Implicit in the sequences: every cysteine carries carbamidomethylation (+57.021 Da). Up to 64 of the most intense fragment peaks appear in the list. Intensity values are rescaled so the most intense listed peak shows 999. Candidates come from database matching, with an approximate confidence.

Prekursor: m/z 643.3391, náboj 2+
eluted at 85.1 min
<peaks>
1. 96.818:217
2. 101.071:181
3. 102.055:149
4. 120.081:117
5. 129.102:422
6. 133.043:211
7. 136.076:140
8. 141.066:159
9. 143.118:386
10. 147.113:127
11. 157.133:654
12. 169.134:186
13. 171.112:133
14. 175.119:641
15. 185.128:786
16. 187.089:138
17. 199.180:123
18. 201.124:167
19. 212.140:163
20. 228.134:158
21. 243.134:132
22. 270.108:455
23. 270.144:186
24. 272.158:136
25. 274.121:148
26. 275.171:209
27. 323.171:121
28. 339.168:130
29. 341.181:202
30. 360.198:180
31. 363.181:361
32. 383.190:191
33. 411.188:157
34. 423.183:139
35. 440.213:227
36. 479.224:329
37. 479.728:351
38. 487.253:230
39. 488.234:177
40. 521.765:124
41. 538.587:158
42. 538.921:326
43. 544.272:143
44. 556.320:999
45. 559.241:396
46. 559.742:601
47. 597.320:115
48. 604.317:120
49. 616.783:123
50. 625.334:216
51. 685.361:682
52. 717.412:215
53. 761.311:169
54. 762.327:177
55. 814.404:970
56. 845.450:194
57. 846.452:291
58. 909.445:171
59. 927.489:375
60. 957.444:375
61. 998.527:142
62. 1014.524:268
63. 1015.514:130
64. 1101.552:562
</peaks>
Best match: LASSLEEPVGQR
Est. probability: 0.99
Could also be: n/a
Calculated mass: 1284.6674 Da
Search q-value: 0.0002
Peak assignments:
mz,ion
175.119,y1
360.198,y3
556.320,y5
685.361,y6
814.404,y7
927.489,y8
1014.524,y9
1101.552,y10
185.128,b2
272.158,b3
341.181,b4-H2O
157.133,a2
383.190,EPVG internal
101.071,Imm-Q
102.055,Imm-E

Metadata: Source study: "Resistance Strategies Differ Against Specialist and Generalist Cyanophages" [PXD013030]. Conditions of this sample: organism: Synechococcus; treatment: uninfected. The protease here was trypsin. Instrument: Q Exactive (fragmentation by HCD).